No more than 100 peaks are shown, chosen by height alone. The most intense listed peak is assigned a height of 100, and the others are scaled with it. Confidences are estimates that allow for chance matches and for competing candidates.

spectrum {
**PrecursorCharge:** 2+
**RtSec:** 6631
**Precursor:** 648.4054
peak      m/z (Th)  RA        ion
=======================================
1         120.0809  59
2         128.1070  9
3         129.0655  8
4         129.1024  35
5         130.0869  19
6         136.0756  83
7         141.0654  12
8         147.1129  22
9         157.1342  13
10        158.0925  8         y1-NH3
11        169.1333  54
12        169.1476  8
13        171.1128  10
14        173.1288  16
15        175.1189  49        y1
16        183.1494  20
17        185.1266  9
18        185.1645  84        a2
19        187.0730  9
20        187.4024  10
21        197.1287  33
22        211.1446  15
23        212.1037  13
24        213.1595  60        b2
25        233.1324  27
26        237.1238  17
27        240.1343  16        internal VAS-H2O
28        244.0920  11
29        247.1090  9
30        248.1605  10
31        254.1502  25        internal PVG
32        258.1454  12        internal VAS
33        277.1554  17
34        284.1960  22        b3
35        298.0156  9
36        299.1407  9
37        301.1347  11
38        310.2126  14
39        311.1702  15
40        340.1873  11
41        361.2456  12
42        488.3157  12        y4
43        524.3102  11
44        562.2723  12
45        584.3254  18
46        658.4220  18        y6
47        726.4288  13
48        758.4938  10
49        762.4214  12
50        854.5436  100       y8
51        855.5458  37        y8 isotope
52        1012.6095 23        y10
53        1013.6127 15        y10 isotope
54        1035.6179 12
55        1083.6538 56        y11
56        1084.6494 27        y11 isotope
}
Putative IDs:
#1 IVASAPVGISILR, 0.99
Modified residues: none
Elemental formula: C59H106N16O16
Calculated mass: 1294.7973 Da
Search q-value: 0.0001
Source protein: Sensor histidine kinase RcsC (rcsC, B4EZ28)
Location: 362-374
Measured neutral mass: 1294.796 Da

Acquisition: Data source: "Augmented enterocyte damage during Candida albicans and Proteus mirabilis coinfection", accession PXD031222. The study's record names Candida albicans and Proteus mirabilis HI4320. Sample details: strain: HI4320; medium: KBM cell culture medium; treatment: none (unconditioned medium); time: 5 h. Proteolytic enzyme: trypsin. Data acquired on Q Exactive HF.